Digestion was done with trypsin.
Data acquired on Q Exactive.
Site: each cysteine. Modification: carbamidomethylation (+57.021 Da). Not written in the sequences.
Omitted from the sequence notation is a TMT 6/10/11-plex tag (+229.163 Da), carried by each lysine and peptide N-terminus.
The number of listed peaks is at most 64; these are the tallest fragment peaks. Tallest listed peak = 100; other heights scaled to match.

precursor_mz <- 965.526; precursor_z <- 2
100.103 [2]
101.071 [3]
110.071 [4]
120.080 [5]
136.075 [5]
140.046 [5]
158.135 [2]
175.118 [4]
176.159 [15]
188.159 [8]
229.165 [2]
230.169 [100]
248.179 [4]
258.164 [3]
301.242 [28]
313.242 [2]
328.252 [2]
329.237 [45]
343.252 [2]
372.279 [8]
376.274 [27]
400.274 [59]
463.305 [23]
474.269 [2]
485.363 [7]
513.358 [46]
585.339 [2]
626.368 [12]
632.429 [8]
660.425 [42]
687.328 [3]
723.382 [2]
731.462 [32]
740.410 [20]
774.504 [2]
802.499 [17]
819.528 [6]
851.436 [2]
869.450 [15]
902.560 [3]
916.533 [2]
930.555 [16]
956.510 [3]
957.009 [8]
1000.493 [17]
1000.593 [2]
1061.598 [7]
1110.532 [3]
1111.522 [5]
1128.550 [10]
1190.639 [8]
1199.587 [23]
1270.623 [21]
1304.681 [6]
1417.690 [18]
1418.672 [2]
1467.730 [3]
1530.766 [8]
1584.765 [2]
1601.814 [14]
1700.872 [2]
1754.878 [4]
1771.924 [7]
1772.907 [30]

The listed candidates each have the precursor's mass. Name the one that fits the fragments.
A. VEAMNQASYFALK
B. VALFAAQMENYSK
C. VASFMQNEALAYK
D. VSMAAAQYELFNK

B, namely VALFAAQMENYSK. Looking at matched b and y ions, we get 3 for A, 23 for B, 5 for C and 3 for D.

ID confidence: 0.99
Annotated peaks: y(1) 376.274; y(2) 463.305; y(3) 626.368; y(4) 740.410; y(5) 869.450; y(6) 1000.493; y(7) 1128.550; y(8) 1199.587; y(9) 1270.623; y(10) 1417.690; y(11) 1530.766; y(12) 1601.814; b(1) 329.237; b(2) 400.274; b(3) 513.358; b(4) 660.425; b(5) 731.462; b(6) 802.499; b(7) 930.555; b(8) 1061.598; b(9) 1190.639; b(10) 1304.681; b(11) 1467.730; y(4)-NH3 723.382; y(5)-H2O 851.436; y(7)-H2O 1110.532; y(7)-NH3 1111.522; a(1) 301.242; a(2) 372.279; a(3) 485.363; a(4) 632.429; a(6) 774.504; a(7) 902.560; precursor-NH3++ 957.009; imm(Q) 101.071; imm(F) 120.080; imm(Y) 136.075; tag ion 230.169